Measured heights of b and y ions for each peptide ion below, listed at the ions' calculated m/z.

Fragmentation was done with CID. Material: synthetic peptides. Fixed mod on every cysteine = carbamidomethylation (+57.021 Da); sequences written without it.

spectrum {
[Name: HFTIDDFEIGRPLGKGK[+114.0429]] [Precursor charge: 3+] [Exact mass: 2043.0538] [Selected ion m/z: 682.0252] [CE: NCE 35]
         m/z    intensità assegnazione
======================================
     261.156           60           y1
     285.135          410           b2
     318.177           90           y2
     357.219           20         y6++
     365.164           10         b6++
     386.182           40           b3
     435.269           10         y7++
     438.698           10         b7++
     446.272           40           y3
     463.780           30         y8++
     499.266           30           b4
     503.294           90           y4
     520.322          190         y9++
     559.761           90         b9++
     584.844           40        y10++
     588.272           30        b10++
     614.293          100           b5
     616.378           70           y5
     658.378          370        y11++
     666.323           90        b11++
     713.430          140           y6
     714.849           80        b12++
     715.891          290        y12++
     729.320          130           b6
     771.391           40        b13++
     773.405          260        y13++
     799.902           20        b14++
     829.947          270        y14++
     863.949           90        b15++
     869.532           30           y7
     876.389           20           b7
     880.471          999        y15++
     892.460           60        b16++
     926.553           90           y8
     954.005          889        y16++
    1005.431           70           b8
    1039.637           50           y9
    1168.680           20          y10
    1315.748           10          y11
}

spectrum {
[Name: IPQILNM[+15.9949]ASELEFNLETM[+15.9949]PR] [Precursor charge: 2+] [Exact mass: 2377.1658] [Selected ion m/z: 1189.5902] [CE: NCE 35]
         m/z    intensità assegnazione
======================================
     339.203           43           b3
     419.207           87           y3
     452.287          261           b4
     520.255          304           y4
     565.371          174           b5
     649.297          434           y5
     679.414          217           b6
     741.351           43        y12++
     762.381          304           y6
     826.449          174           b7
     876.424          608           y7
     897.486          261           b8
     984.518          130           b9
    1023.493          956           y8
    1084.522          130        y18++
    1113.561          434          b10
    1133.048          217        y19++
    1152.535          999           y9
    1226.645          261          b11
    1265.620          608          y10
    1355.688          348          b12
    1394.662          304          y11
    1481.694          608          y12
    1502.756          261          b13
    1552.731          478          y13
    1616.799          130          b14
    1699.767          217          y14
    1729.883          130          b15
    1813.810          348          y15
    1858.926           87          b16
    1926.894          217          y16
    1959.973           43          b17
}

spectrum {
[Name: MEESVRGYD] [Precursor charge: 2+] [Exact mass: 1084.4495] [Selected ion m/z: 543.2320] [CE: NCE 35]
         m/z    intensità assegnazione
======================================
     261.090          450           b2
     297.108           20           y2
     354.130           40           y3
     390.133          180           b3
     395.182           20         b7++
     413.190           30         y7++
     477.165          649           b4
     510.231          280           y4
     576.233           40           b5
     609.299          110           y5
     696.331          370           y6
     732.334          160           b6
     789.356           50           b7
     825.374          999           y7
     952.419           80           b8
     954.416          180           y8
}

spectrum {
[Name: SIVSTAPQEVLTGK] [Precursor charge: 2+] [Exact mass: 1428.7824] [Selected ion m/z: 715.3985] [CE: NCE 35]
         m/z    intensità assegnazione
======================================
     300.192           70           b3
     305.182           40           y3
     387.224           20           b4
     418.266           70           y4
     436.248           20         y8++
     471.766           20         y9++
     488.271           30           b5
     517.334           20           y5
     522.290           20        y10++
     559.309          160           b6
     565.806           30        y11++
     615.340          420        y12++
     646.377           20           y6
     656.361           10           b7
     774.436           20           y7
     871.488          999           y8
     913.463           20           b9
     942.525          450           y9
    1012.531           40          b10
    1043.573          150          y10
    1125.615           40          b11
    1130.605          310          y11
    1226.663           40          b12
    1229.674           80          y12
}

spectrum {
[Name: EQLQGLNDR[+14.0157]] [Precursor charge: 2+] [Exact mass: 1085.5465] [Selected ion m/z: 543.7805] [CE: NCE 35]
         m/z    intensità assegnazione
======================================
     189.135           50           y1
     258.108           60           b2
     304.162          100           y2
     358.688           90         y6++
     371.193           40           b3
     415.230          260         y7++
     418.204          519           y3
     479.259           30         y8++
     499.251          100           b4
     531.289          260           y4
     588.310          999           y5
     669.357           40           b6
     716.369          330           y6
     783.400           10           b7
     829.453          180           y7
     898.427           20           b8
}